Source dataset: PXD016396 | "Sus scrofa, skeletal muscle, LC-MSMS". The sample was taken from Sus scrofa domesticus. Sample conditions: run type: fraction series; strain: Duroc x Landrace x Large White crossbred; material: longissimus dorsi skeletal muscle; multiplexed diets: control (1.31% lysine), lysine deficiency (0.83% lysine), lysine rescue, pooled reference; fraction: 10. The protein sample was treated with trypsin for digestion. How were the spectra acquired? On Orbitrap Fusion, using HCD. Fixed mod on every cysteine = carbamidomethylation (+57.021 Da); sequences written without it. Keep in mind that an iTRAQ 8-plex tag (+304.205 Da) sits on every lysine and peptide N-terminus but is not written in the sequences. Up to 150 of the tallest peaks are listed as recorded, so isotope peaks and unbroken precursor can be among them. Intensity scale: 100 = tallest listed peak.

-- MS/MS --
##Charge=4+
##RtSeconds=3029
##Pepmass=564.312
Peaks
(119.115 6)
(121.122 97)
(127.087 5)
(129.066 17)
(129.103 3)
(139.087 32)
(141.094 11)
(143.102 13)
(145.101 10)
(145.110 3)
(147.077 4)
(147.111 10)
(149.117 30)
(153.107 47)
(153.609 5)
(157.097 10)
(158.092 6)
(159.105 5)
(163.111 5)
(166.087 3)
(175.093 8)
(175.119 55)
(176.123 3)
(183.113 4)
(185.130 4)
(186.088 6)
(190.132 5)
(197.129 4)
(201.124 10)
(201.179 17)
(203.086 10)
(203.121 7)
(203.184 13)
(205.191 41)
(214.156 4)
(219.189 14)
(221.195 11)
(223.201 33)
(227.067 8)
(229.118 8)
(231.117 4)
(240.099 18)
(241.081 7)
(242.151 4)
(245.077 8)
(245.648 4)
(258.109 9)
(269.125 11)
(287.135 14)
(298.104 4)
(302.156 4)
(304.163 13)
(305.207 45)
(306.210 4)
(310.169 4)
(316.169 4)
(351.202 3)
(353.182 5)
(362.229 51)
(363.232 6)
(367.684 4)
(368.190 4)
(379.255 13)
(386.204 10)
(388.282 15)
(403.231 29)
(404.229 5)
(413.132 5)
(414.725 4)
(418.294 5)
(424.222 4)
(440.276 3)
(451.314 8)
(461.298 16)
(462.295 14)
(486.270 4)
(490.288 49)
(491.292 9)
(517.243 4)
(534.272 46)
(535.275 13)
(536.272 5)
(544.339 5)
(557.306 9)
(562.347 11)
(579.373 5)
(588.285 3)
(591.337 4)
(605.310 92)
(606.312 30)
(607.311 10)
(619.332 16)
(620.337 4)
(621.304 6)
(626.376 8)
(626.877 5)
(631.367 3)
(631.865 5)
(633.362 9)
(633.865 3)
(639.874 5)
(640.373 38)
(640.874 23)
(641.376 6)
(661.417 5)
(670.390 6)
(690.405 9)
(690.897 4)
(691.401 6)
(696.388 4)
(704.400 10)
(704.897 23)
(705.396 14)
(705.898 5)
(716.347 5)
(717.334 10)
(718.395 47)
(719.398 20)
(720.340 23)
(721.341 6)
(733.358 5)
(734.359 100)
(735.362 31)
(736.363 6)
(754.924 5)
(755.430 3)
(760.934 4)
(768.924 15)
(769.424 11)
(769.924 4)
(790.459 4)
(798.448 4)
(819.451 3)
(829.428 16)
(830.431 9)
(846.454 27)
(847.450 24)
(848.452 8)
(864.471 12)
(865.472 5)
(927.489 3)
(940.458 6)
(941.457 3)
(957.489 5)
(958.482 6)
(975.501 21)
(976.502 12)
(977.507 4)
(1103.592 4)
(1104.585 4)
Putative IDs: {"GQEDLKEQLAMVER": "99%"}
Calculated mass: 2253.2248 Da
Bonds covered: 13 of 13
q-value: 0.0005
Precursor neutral mass: 2253.219 Da
Peak identities: y1 (175.119), y2 (304.163), y3 (403.231), y4 (534.272), y5 (605.310), y6 (718.395), y7 (846.454), y8 (975.501), y9 2+ (704.400), y10 2+ (760.934), b1 (362.229), b2 (490.288), b3 (619.332), b4 (734.359), b6 2+ (640.373), b7 2+ (704.897), b8 2+ (768.924), y1-NH3 (158.092), y2-NH3 (287.135), y3-NH3 (386.204), y4-NH3 (517.243), y5-NH3 (588.285), y7-H2O 2+ (414.725), y8-H2O (957.489), y8-NH3 (958.482), b4-H2O (716.347), b4-NH3 (717.334), b5-H2O (829.428), b6-H2O 2+ (631.367), b6-NH3 2+ (631.865), b7-NH3 2+ (696.388), a3 (591.337), internal LA (185.130), internal DL-CO (201.124), internal AM (203.086), internal MV-CO (203.121), internal QL-CO (214.156), internal ED-H2O (227.067), internal DL (229.118), internal MV (231.117), internal QE-H2O (240.099), internal QL (242.151), internal ED (245.077), internal QE (258.109), internal AMV (302.156), internal LAM (316.169), internal KE-H2O (544.339), internal KE (562.347), internal DLK (661.417), internal KEQ (690.405), internal EDLK (790.459), reporter (119.115), reporter (121.122), y1 isotope (176.123), b1 isotope (363.232), b2 isotope (491.292), y4 isotope (535.275), y5 isotope (606.312), y5 2nd isotope (607.311), b3 isotope (620.337), b6 2+ isotope (640.874), b6 2+ 2nd isotope (641.376), b7 2+ isotope (705.396), b7 2+ 2nd isotope (705.898), y6 isotope (719.398), b4 isotope (735.362), b4 2nd isotope (736.363), b8 2+ isotope (769.424), b8 2+ 2nd isotope (769.924), b5-H2O isotope (830.431), y7 isotope (847.450), y7 2nd isotope (848.452), y8 isotope (976.502), y8 2nd isotope (977.507)